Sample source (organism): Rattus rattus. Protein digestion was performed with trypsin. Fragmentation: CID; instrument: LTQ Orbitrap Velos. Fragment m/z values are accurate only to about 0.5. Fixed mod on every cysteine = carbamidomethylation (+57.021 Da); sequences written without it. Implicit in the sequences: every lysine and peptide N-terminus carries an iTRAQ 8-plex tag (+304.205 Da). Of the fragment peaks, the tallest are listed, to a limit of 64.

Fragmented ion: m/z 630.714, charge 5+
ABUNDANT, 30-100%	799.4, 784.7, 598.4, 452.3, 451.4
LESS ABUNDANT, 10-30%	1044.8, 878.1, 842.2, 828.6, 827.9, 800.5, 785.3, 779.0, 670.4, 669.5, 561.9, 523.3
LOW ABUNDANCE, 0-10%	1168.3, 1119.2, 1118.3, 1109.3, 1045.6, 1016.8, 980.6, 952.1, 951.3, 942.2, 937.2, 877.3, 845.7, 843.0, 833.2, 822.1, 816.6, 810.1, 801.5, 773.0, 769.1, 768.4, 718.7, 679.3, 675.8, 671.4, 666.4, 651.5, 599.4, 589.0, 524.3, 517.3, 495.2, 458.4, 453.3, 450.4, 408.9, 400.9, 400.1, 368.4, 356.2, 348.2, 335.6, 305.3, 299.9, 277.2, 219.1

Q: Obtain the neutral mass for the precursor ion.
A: Using (m/z − 1.00728) × 5, the mass is 3148.534 Da.

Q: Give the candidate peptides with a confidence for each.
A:
1) FAM[+15.9949]EPEEFDSDALREFVM[+15.9949]AFK, 99%

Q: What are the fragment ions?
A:
mz,ion
408.9,y4++
451.4,y1
458.4,y5++
523.3,b2
524.3,b2 isotope
598.4,y2
599.4,y2 isotope
669.5,y3
784.7,y17+++
799.4,b4
800.5,b4 isotope
816.6,y4
1044.8,b15++
1118.3,b16++